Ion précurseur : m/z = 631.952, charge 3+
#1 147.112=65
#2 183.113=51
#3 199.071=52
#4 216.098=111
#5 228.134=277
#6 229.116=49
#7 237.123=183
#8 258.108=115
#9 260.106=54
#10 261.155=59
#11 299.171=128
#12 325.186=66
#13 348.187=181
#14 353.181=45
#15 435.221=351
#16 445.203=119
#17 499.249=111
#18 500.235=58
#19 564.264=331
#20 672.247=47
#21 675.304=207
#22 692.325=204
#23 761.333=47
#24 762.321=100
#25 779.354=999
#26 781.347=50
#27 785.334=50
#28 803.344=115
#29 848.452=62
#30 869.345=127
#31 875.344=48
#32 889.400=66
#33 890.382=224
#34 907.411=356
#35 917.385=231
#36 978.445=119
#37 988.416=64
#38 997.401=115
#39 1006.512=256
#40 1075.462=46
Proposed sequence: LNAAESSENAQSQESSNK (0.99)
Mods: none
Molecular formula: C73H120N24O35
Share of listed intensity explained: 69%
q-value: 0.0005
Measured neutral mass: 1892.834 Da
Matched peaks:
  779.354 y7
  907.411 y8
  435.221 y4
  564.264 y5
  228.134 b2
  890.382 y8-NH3
  692.325 y6
  348.187 y3
  299.171 b3
  978.445 y9
  445.203 y8-H2O 2+
  258.108 int. QE
  499.249 b5
  216.098 int. QS
  762.321 y7-NH3
  889.400 y8-H2O
  147.112 y1
  261.155 y2
  785.334 b8-NH3
  761.333 y7-H2O
  1075.462 y10-NH3
  353.181 b4-NH3

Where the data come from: The sample: material: salivary glands (mature females); extract: soluble protein, trypsin digest. Protein cleavage by trypsin. Acquisition instrument: Q Exactive Plus.